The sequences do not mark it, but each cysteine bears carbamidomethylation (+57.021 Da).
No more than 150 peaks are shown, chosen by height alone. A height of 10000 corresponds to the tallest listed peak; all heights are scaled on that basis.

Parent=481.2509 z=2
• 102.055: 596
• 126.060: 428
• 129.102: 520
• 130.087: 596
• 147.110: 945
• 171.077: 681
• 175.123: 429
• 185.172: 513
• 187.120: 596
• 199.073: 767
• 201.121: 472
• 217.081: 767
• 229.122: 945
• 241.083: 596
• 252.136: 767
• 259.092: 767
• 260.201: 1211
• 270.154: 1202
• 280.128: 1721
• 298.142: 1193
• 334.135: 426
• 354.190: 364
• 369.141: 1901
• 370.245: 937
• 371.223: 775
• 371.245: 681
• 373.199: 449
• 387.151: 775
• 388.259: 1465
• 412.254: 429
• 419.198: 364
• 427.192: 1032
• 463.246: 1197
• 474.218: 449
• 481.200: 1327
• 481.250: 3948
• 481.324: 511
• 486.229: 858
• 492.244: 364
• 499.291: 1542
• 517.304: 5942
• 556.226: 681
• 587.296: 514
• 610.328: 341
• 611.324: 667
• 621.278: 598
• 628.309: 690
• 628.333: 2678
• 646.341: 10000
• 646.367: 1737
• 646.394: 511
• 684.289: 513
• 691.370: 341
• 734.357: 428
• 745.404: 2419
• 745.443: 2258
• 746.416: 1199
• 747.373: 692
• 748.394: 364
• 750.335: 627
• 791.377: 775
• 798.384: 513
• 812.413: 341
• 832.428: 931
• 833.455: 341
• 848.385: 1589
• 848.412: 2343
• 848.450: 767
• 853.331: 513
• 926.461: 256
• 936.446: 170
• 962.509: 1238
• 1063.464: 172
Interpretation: ESVEEQIK, probability 99%
Mods: none
Monoisotopic mass: 960.4764 Da
Precursor error: +11.3 ppm
Explained intensity: 49%
Source protein: Trafficking protein particle complex subunit 8 (A0A0K0DSR6)
Residues: 1484-1491
Species: Strongyloides stercoralis
Order taken from the database: none
Fragment assignments:
ion	m/z
a1+	102.055
y1-H2O+	129.102
y1-NH3+	130.087
y1+	147.110
b2-H2O+	199.073
b2+	217.081
internal EE-H2O	241.083
internal EE	259.092
y2+	260.201
b3-H2O+	298.142
internal EEQ-H2O	369.141
y3-H2O+	370.245
y3-NH3+	371.223
internal EEQ	387.151
y3+	388.259
y4-H2O+	499.291
y4+	517.304
b5-H2O+	556.226
y5-H2O+	628.333
y5+	646.341
b6-H2O+	684.289
y6+	745.404
y7+	832.428

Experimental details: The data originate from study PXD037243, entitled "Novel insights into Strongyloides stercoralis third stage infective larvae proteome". Sampled organism(s): Strongyloides stercoralis. Experimental condition: material: infective third-stage larvae (iL3); time: 3 days agar plate culture; extract: RapiGest SF in TEAB lysate, tryptic digest. Cleavage enzyme: trypsin. The peptides were measured on TripleTOF 5600.